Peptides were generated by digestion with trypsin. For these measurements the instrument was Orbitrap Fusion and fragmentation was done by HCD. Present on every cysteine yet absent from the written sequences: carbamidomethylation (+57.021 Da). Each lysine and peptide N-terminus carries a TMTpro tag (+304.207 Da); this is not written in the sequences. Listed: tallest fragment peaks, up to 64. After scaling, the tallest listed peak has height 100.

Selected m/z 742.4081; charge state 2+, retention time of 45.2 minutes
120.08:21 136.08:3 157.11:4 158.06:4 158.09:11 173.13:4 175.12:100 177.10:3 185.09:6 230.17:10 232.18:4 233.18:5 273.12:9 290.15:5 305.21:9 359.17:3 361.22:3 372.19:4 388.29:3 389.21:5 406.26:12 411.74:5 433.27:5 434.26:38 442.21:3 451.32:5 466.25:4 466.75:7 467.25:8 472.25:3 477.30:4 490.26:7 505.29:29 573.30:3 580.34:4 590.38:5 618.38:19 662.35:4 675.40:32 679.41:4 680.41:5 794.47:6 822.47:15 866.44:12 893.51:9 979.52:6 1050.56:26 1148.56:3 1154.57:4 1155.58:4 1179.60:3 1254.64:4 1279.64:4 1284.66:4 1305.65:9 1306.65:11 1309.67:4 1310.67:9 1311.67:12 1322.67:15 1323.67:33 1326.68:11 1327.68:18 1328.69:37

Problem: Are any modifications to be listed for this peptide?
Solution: Nope.

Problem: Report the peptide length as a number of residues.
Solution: Residue count: 11.

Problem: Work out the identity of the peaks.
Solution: y(1) (175.12); y(2) (290.15); y(3) (389.21); y(4) (490.26); y(6) (662.35); y(8) (866.44); y(9) (979.52); y(10) (1050.56); b(1) (434.26); b(2) (505.29); b(3) (618.38); b(4) (675.40); b(5) (822.47); b(6) (893.51); y(1)-H2O (157.11); y(1)-NH3 (158.09); y(2)-NH3 (273.12); y(3)-NH3 (372.19); y(4)-H2O (472.25); y(5)-H2O (573.30); a(1) (406.26); a(2) (477.30); a(3) (590.38); a(5) (794.47); immonium F (120.08); tag ion (305.21)

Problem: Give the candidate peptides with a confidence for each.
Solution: EAIGFATTVDR
Estimated probability: 99%